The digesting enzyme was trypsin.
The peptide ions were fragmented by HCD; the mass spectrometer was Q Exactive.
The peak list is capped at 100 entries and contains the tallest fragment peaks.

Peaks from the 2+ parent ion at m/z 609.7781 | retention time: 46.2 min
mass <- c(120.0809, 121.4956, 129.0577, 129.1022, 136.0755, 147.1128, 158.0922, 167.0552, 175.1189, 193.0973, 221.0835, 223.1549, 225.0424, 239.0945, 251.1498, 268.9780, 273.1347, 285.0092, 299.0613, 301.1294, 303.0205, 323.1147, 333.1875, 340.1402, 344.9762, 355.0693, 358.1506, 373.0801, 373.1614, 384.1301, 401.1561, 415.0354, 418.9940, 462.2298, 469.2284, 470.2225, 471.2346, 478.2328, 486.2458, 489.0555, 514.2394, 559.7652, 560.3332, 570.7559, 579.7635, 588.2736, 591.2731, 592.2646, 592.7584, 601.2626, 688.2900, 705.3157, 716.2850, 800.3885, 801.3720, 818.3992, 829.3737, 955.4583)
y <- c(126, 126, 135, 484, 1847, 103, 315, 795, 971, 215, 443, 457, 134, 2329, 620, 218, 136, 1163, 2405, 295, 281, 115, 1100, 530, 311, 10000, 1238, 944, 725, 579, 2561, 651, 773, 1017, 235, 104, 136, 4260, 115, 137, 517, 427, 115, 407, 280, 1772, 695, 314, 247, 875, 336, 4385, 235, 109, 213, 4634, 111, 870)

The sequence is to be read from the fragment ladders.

A neutral mass of 1217.542 Da follows from the precursor at m/z 609.7781 with charge 2+.

From a start of water plus a proton (19.018), the y ions read from the C-terminal end:
y1 175.1189: +156.1011 = R
y3 333.1875: +158.0686 = tentatively A + S, or G + T, order unknown
y4 462.2298: +129.0423 = E
y5 591.2731: +129.0433 = E
y6 705.3157: +114.0426 = N
y7 818.3992: +113.0835 = L/I
y8 955.4583: +137.0591 = H
Going from the last y ion to the whole peptide (MH+): 263.09 = a stretch that the mass alone does not identify

b series, read from the N-terminus, beginning at a proton (1.007):
b? 401.1561: +400.1488 = a stretch that the mass alone does not identify
b? 514.2394: +113.0833 = L/I

Putting the steps together: (263.09 Da)HLNEE(158.0686 Da)R. This is not a full sequence. Leu and Ile weigh the same, so both are written L.

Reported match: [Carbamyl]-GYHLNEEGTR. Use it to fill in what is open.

Gap 263.09 -> [Carbamyl]-GY (263.091)
Gap 158.0686 -> GT (158.069)
The peptide's calculated mass is 1217.543 Da.

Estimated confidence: highly likely
Marked peaks: 136.0755 = Y immonium; 158.0922 = y1-17; 175.1189 = y1; 223.1549 = int. HL-28; 251.1498 = int. HL; 273.1347 = int. YH-28; 301.1294 = int. YH; 333.1875 = y3; 373.1614 = a3; 401.1561 = b3; 462.2298 = y4; 469.2284 = y8-18^2; 478.2328 = y8^2; 486.2458 = a4; 514.2394 = b4; 559.7652 = y9^2; 591.2731 = y5; 601.2626 = parent-17^2; 688.2900 = y6-17; 705.3157 = y6; 800.3885 = y7-18; 801.3720 = y7-17; 818.3992 = y7; 955.4583 = y8